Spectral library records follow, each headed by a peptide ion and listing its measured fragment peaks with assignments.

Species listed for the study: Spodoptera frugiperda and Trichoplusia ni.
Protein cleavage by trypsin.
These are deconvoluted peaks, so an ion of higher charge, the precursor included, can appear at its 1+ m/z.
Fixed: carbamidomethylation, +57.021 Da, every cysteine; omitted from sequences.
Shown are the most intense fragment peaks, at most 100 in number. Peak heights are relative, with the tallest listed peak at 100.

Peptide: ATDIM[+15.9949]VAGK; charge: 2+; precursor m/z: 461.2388
[749.387, 100] y(7) | [685.389, 70] y(7)-CH4SO | [145.097, 50] a(2) | [634.361, 50] y(6) | [521.276, 49] y(5) | [173.092, 33] b(2) |
[275.171, 32] y(3) | [376.154, 28] int DIM[+15.9949] | [374.241, 27] y(4) | [457.277, 22] y(5)-CH4SO | [562.284, 22] | [850.435, 21] y(8) |
[570.361, 21] y(6)-CH4SO | [204.135, 21] y(2) | [359.029, 19] | [285.135, 18] | [270.109, 17] b(3)-H2O | [664.328, 14] |
[155.082, 13] b(2)-H2O | [475.224, 13] int DIM[+15.9949]V | [201.124, 12] int DI-CO | [288.120, 12] b(3) | [587.243, 12] | [786.438, 12] y(8)-CH4SO |
[147.113, 11] y(1) | [127.087, 11] | [359.194, 10] | [536.272, 10] | [129.103, 10] y(1)-H2O | [306.159, 10] |
[544.274, 10] | [217.082, 10] int TD | [433.241, 8] | [546.263, 8] | [405.228, 8] | [701.251, 7] |
[728.263, 7] | [429.089, 7] | [133.043, 7] | [903.459, 7] | [312.156, 7] | [633.325, 7] |
[318.148, 7] int M[+15.9949]VA | [416.171, 7] | [860.419, 7] | [682.281, 7] | [647.303, 7] b(6) | [705.351, 6] |
[656.261, 6] | [247.111, 6] int M[+15.9949]V | [218.151, 6] | [240.098, 6] | [129.066, 6] int AG | [368.158, 5] |
[189.087, 5] int TD-CO | [175.119, 5] | [130.086, 5] y(1)-NH3 | [796.418, 5] | [487.186, 5] | [319.198, 5] |
[327.130, 5] | [604.268, 5] | [477.201, 4] int TDIM[+15.9949] | [229.119, 4] int DI | [832.424, 4] y(8)-H2O | [261.126, 4] int IM[+15.9949] |
[473.196, 4] | [199.071, 4] int TD-H2O | [216.099, 4] | [268.108, 4] | [171.077, 4] | [186.124, 4] y(2)-H2O |
[747.273, 3] | [731.373, 3] y(7)-H2O | [527.249, 3] | [752.353, 3] | [416.713, 3] y(8)-H2O++ | [373.206, 3] |
[768.425, 3] | [187.144, 3] | [398.165, 3] | [644.344, 3] | [219.116, 3] int M[+15.9949]V-CO | [541.217, 3] |
[120.081, 2] | [629.300, 2] b(6)-H2O | [637.332, 2] | [180.102, 2] | [169.134, 2] | [227.067, 2] |
[548.240, 2] b(5) | [198.124, 2] | [183.113, 2] | [482.263, 2] | [576.272, 2] | [244.094, 2] |
[603.280, 2] | [181.061, 2] | [226.083, 1] | [200.140, 1]
Certainty: almost certain